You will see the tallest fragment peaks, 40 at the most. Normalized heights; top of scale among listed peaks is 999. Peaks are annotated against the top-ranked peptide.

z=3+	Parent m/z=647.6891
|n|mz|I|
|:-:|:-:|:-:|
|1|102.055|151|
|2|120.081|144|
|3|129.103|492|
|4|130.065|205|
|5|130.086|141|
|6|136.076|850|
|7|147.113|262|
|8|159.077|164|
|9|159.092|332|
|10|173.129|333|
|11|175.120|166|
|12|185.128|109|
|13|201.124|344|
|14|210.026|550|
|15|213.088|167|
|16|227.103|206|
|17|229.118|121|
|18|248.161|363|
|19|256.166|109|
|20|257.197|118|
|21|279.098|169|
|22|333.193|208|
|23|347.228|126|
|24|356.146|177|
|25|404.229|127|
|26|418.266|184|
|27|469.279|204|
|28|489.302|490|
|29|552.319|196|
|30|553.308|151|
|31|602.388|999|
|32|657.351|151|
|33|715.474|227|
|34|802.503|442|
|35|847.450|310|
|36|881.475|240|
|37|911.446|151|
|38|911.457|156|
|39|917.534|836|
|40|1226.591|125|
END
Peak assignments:
m/z 147.113: y1 +K
m/z 248.161: y2 +T
m/z 347.228: y3 +V
m/z 418.266: y4 +A
m/z 489.302: y5 +A
m/z 602.388: y6 +L
m/z 715.474: y7 +I
m/z 802.503: y8 +S
m/z 917.534: y9 +D
m/z 257.197: b2 +KK
m/z 129.103: b2++
m/z 469.279: b4 +PD
m/z 911.446: b8
m/z 1226.591: b11 +LDS
m/z 847.450: b16++
m/z 130.086: y1-NH3
m/z 201.124: y4-NH3++
m/z 185.128: int LA
m/z 213.088: int PD
m/z 227.103: int PE
m/z 229.118: int LD
m/z 256.166: int LAA
m/z 356.146: int PEE
m/z 102.055: immonium E
Plausible peptides:
#1 KKPDPEESLDSILAAVTK, probability 0.99
Theoretical neutral mass: 1940.0466 Da
Error: -0.6 ppm
Intensity explained: 62%
Bond coverage: 12 of 17
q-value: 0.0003
Protein: glutamate--tRNA ligase (Tb06.26G9.450, Q587C5)
Residues: 489-506
Neutral mass: 1940.045 Da
Order not shown by the fragments: P3-D4, P5-S8

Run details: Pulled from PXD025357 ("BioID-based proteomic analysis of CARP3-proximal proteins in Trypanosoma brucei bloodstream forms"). Sampled organism(s): Trypanosoma brucei. The sample: material: cells; time: bloodstream form. The peptides result from digestion with trypsin. The measurements were made on Q Exactive. Processing: isotope clusters collapsed and converted to charge 1; other peaks left as measured.